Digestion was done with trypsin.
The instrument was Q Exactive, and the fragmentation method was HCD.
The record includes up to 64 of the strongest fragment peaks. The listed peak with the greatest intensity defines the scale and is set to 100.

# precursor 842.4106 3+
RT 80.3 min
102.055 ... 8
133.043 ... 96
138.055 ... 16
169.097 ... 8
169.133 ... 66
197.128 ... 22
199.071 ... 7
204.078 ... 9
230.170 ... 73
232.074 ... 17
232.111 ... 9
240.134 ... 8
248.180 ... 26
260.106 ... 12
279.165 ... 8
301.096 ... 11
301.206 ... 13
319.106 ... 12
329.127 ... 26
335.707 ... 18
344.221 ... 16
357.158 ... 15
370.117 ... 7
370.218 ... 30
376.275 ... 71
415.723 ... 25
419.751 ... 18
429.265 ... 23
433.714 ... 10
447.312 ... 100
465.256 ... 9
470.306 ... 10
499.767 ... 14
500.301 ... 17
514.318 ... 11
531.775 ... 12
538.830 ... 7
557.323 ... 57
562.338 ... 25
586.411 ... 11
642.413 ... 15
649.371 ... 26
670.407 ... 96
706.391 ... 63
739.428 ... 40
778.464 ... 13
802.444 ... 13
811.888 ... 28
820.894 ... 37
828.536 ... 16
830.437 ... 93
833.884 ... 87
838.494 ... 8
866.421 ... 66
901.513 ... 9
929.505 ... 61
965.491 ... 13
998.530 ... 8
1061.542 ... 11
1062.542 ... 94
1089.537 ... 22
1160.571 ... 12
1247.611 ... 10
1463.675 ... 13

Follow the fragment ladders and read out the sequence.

The precursor's neutral mass is 2524.210 Da, given m/z 842.4106 and charge 3+.

y series, read from the C-terminus, beginning at water plus a proton (19.018):
y1 376.275: +357.257 = K(+229.16)
y2 447.312: +71.037 = A
y3 562.338: +115.026 = D
y4 649.371: +87.033 = S
y5 706.391: +57.020 = G
y6 866.421: +160.030 = C(+57.02)
y7 965.491: +99.070 = V
y8 1062.542: +97.051 = P
Delta (MH+ - last y): 1462.68 = a gap, left open

b series | from N-terminus | start H+ (1.007):
b1 301.206: +300.199 = A with the terminal +229.16
b2 429.265: +128.059 = Q
b3 500.301: +71.036 = A
b4 557.323: +57.022 = G
b5 670.407: +113.084 = L/I
b6 830.437: +160.030 = C(+57.02)
b7 929.505: +99.068 = V
b8 1089.537: +160.032 = C(+57.02)
b9 1160.571: +71.034 = A
b10 1247.611: +87.040 = S
b12 1463.675: +216.064 = a gap that could be D + T, or E + S

So far the sequence reads [+229.1629]-AQAGLC[+57.0215]VC[+57.0215]AS[216.064]PVC[+57.0215]GSDAK[+229.1629], with masses in place of the unread parts. L = Leu or Ile.

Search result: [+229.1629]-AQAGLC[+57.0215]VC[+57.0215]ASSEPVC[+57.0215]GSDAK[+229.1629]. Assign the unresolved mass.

216.064: SE, 216.075 by calculation
Its calculated mass is 2524.213 Da, and the precursor gives 2524.210.

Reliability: 99%
Assignments:
  376.28 y1
  447.31 y2
  562.34 y3
  649.37 y4
  706.39 y5
  866.42 y6
  433.71 y6++
  965.49 y7
  1062.54 y8
  531.78 y8++
  301.21 b1
  429.27 b2
  500.30 b3
  557.32 b4
  670.41 b5
  830.44 b6
  929.51 b7
  1089.54 b8
  1160.57 b9
  1247.61 b10
  1463.68 b12
  642.41 a5
  802.44 a6
  901.51 a7
  1061.54 a8
  169.13 internal PV-CO
  197.13 internal PV
  204.08 internal C[+57.0215]A-CO
  232.07 internal C[+57.0215]A
  232.11 internal C[+57.0215]V-CO
  260.11 internal C[+57.0215]V
  301.10 internal C[+57.0215]AS-H2O
  319.11 internal C[+57.0215]AS
  357.16 internal PVC[+57.0215]
  102.06 Imm-E
  133.04 Imm-C(cam)
  230.17 whole tag